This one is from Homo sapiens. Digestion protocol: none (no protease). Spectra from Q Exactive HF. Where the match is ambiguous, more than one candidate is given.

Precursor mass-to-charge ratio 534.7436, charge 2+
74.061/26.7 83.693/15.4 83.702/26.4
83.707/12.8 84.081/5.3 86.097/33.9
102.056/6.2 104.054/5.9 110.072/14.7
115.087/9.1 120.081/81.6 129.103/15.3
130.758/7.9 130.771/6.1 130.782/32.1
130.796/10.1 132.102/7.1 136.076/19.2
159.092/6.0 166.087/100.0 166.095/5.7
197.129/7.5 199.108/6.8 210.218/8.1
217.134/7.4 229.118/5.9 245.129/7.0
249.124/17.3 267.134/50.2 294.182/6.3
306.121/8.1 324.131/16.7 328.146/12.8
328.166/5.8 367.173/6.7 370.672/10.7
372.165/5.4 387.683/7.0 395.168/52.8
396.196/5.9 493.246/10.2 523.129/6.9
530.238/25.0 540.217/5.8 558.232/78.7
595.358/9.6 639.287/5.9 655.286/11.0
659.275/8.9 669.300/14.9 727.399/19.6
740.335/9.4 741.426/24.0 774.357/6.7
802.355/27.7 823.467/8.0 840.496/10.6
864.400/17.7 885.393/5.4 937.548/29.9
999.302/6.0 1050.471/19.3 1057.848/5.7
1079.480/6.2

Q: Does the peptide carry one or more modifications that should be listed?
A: None.

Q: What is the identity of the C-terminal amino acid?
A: That is phenylalanine (F).

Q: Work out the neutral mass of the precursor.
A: Multiplying (m/z − 1.00728) by 2 gives a neutral mass of 1067.473 Da.

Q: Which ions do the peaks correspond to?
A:
166.087 y1+
267.134 y2+
324.131 b3+
395.168 b4+
558.232 b5+
655.286 b6+
328.146 b6++
802.355 b7+
249.124 y2-H2O+
396.196 y3-H2O+
493.246 y4-H2O+
864.400 y7-H2O+
306.121 b3-H2O+
540.217 b5-H2O+
885.393 b8-H2O+
367.173 a4+
530.238 a5+
774.357 a7+
217.134 int(PF-CO)
245.129 int(PF)
372.165 int(HAY)
74.061 imm T
102.056 imm E
110.072 imm H
120.081 imm F
136.076 imm Y

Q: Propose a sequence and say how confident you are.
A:
1. GEHAYPFTF	99%